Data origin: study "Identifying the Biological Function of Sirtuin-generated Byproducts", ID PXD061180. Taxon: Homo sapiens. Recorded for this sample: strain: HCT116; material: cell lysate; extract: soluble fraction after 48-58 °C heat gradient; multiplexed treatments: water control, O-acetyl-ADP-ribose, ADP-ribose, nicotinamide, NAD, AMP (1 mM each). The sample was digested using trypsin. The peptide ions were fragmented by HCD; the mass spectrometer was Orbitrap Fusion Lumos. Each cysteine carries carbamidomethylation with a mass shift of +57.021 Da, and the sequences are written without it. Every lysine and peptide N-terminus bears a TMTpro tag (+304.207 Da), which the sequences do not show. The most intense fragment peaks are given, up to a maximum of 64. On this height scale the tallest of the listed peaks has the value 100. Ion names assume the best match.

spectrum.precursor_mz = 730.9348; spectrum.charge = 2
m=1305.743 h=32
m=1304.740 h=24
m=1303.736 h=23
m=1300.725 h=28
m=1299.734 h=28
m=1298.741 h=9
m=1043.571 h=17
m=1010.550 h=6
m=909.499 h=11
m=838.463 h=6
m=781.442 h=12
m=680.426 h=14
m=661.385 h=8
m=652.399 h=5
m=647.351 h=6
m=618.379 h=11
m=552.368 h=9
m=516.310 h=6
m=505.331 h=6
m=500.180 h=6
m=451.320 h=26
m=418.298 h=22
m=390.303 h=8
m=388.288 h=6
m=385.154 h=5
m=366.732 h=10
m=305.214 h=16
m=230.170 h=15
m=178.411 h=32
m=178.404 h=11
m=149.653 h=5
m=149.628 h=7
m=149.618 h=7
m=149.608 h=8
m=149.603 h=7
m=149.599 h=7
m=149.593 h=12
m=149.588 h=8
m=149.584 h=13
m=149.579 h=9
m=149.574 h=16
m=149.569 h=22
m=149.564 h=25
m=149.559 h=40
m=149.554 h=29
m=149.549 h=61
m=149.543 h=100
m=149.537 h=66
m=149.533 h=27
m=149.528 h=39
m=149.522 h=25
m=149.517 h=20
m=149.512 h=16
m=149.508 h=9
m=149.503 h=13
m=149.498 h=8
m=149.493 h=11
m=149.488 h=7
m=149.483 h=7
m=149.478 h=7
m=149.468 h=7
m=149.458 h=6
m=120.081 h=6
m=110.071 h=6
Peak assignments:
immonium F: 120.081
cleaved tag: 305.214
a1: 390.303
b1: 418.298
y1: 451.320
b2: 505.331
y2: 552.368
b3: 652.399
y4: 680.426
b4: 781.442
b5: 838.463
b6: 909.499
b7: 1010.550
y7: 1043.571
Sequence: LSFEGATK - 0.90
Elemental formula: C54[13C]14H111N11[15N]4O19
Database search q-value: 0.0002
Protein match: Exosome complex component RRP40 (EXOSC3, Q9NQT5)
Taxon: Homo sapiens
Peptide ends: one end was not made by the enzyme